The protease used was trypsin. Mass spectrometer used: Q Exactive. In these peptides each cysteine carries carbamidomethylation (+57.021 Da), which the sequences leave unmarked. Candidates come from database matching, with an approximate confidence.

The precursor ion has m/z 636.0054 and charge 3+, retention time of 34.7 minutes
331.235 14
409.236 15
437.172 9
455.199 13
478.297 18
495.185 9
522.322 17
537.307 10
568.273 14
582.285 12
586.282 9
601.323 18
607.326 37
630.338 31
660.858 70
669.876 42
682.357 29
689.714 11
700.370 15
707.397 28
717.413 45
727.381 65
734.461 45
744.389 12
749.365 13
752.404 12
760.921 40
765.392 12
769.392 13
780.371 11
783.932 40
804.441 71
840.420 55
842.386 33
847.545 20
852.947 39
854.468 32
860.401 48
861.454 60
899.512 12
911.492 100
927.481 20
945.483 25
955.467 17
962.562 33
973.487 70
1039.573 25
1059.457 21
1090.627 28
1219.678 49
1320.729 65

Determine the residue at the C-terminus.
Lysine, K.

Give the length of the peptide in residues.
17 residues in total.

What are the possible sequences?
SPNSSITEQDIQKFIAK, probability 0.99

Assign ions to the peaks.
mz,ion
331.235,y3
478.297,y4
537.307,y9-NH3++
568.273,b6-H2O
586.282,b6
601.323,y10-H2O++
630.338,precursor-NH3+++
660.858,y11++
717.413,y12++
734.461,y6
752.404,y13-NH3++
760.921,y13++
804.441,y14++
847.545,y7
852.947,y15-NH3++
861.454,y15++
962.562,y8
1059.457,b10
1090.627,y9
1219.678,y10
1320.729,y11

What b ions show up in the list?
b6 and b10.

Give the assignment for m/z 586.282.
m/z 586.282 represents b6, namely the first 6 residues (SPNSSI), charge 1+.

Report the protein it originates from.
4-coumarate--CoA ligase-like 7 (4CLL7, Q9M0X9), residues 490 to 506 (other genes whose proteins hold it: 1).

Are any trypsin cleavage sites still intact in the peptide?
1, on the C-terminal side of K13.